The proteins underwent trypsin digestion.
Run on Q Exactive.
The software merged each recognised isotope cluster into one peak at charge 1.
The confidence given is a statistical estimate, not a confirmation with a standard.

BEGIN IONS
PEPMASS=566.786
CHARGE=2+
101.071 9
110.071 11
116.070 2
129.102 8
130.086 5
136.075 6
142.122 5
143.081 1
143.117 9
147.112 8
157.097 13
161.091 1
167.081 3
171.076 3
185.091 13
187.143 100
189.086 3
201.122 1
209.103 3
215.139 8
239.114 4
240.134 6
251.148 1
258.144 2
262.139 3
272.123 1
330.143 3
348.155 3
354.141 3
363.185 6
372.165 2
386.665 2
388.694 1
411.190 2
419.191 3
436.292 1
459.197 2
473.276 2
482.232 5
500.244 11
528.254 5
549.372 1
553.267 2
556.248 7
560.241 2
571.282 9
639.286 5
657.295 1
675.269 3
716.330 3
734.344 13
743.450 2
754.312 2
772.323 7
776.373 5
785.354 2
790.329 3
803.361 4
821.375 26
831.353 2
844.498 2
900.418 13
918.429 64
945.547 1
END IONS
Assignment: TIPSYAHTDK (high)
Calculated monoisotopic mass: 1131.5560 Da
Intensity explained: 80%
Bonds covered: 8 of 9
Precursor neutral mass: 1131.557 Da
Residues the ladder does not order: T1-I2
Peak labels:
mz,ion
110.071,Imm-H
129.102,y(1)-H2O
130.086,y(1)-NH3
136.075,Imm-Y
147.112,y(1)
157.097,internal PS-CO
167.081,internal PS-H2O
185.091,internal PS
187.143,a(2)
209.103,internal AH
215.139,b(2)
239.114,internal HT
262.139,y(2)
330.143,internal PSY-H2O
348.155,internal PSY
354.141,internal HTD
363.185,y(3)
372.165,internal YAH
411.190,y(7)++
419.191,internal PSYA
459.197,internal SYAH
482.232,y(4)-H2O
500.244,y(4)
553.267,y(5)-H2O
556.248,internal PSYAH
571.282,y(5)
657.295,internal PSYAHT
716.330,y(6)-H2O
734.344,y(6)
803.361,y(7)-H2O
821.375,y(7)
900.418,y(8)-H2O
918.429,y(8)